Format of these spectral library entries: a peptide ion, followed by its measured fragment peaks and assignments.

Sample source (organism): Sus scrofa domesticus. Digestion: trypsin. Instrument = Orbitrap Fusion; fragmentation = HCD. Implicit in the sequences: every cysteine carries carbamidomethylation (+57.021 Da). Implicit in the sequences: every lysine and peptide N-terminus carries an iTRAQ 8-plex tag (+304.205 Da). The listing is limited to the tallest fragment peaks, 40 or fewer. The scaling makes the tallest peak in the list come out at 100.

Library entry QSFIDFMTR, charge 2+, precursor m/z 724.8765
136.08 | 7,
141.09 | 10,
143.10 | 13,
147.11 | 10,
149.12 | 8,
158.09 | 10 y1-NH3+,
175.12 | 43 y1+,
201.18 | 21,
203.18 | 22,
205.19 | 15,
219.19 | 10,
221.19 | 10,
223.20 | 7,
235.11 | 7 int. SF,
259.14 | 19 y2-NH3+,
276.17 | 8 y2+,
305.21 | 12,
376.19 | 8 int. FID,
390.18 | 8 y3-NH3+,
405.27 | 7 a1+,
433.27 | 40 b1+,
451.31 | 12,
502.29 | 7 b2-H2O+,
520.30 | 9 b2+,
554.28 | 100 y4+,
667.37 | 12 b3+,
669.30 | 19 y5+,
782.39 | 13 y6+,
895.48 | 29 b5+,
929.46 | 16 y7+,
1016.49 | 35 y8+,
1026.48 | 7,
1042.55 | 7 b6+,
1126.54 | 14,
1127.52 | 25,
1144.55 | 48,
1300.64 | 9,
1302.65 | 10,
1304.65 | 8,
1306.66 | 9
Reliability: 0.99

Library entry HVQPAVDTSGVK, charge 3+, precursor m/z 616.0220
110.07 | 45 imm. H,
139.09 | 20,
141.09 | 31,
143.10 | 32,
147.11 | 37,
149.12 | 18,
157.10 | 27 int. GV,
158.08 | 18,
159.10 | 36,
161.11 | 20,
163.11 | 21,
169.10 | 37 int. PA,
175.12 | 49,
201.18 | 51,
203.18 | 59,
205.19 | 27,
219.19 | 41,
221.19 | 40,
221.64 | 42 b1++,
223.20 | 25,
271.17 | 19 b2++,
305.21 | 45,
323.22 | 18,
335.20 | 100 b3++,
383.19 | 23 int. PAVD,
383.73 | 21 b4++,
414.27 | 25 a1+,
419.25 | 36 b5++,
442.27 | 100 b1+,
451.31 | 96 y1+,
541.33 | 57 b2+,
550.38 | 17 y2+,
577.32 | 19,
604.35 | 21,
607.41 | 28 y3+,
629.31 | 20,
669.40 | 67 b3+,
694.44 | 23 y4+,
910.52 | 26 y6+,
1090.55 | 54
Reliability: 0.99

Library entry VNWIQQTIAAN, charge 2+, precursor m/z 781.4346
130.07 | 7,
133.06 | 50 y1+,
143.08 | 6 int. AA,
159.09 | 15 imm. W,
185.13 | 7 int. IA,
187.07 | 14 y2-NH3+,
187.14 | 9 int. TI-CO,
203.18 | 6,
204.10 | 17 y2+,
212.10 | 19 int. QT-H2O,
215.14 | 7 int. TI,
230.11 | 7 int. QT,
239.11 | 5,
240.10 | 9,
242.15 | 7 int. IQ,
257.12 | 12 y3-H2O+,
275.13 | 6 y3+,
305.21 | 10,
322.15 | 10,
323.13 | 16,
340.16 | 19,
341.14 | 8,
352.70 | 13,
404.28 | 49 b1+,
409.25 | 13,
518.32 | 61 b2+,
537.30 | 6,
578.82 | 12,
587.83 | 10,
676.40 | 27 a3+,
688.43 | 7,
703.40 | 7,
704.40 | 100 b3+,
789.49 | 10 a4+,
816.48 | 6,
817.48 | 80 b4+,
945.54 | 43 b5+,
1073.60 | 13 b6+,
1156.64 | 23 b7-H2O+,
1174.64 | 7 b7+
Reliability: 0.99